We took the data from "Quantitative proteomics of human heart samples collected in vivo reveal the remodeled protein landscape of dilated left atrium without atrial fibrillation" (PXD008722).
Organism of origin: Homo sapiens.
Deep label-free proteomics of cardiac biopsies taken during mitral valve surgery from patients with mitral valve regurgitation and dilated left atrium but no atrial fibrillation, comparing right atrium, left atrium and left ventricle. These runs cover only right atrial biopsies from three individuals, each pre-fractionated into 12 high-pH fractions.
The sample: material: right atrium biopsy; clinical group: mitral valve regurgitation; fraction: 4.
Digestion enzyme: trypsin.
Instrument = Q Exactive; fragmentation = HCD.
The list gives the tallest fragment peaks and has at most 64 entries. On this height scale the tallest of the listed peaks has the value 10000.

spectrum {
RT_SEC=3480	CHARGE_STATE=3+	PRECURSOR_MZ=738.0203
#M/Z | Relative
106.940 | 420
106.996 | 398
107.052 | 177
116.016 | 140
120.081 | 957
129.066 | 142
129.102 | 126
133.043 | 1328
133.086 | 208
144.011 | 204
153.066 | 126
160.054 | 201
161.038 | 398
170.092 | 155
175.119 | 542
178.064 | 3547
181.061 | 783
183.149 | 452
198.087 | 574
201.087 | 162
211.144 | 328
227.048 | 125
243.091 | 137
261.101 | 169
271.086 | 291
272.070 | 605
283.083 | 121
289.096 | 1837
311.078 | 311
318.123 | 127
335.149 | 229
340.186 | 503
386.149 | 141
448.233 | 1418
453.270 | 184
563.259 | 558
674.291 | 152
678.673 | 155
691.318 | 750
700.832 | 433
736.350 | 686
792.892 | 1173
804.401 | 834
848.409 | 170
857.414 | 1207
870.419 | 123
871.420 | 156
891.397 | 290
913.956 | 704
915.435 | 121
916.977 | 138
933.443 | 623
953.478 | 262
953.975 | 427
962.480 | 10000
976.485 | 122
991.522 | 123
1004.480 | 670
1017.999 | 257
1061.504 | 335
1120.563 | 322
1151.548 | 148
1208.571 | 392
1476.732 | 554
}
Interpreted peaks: nothing assigned
Proposed sequence: not identified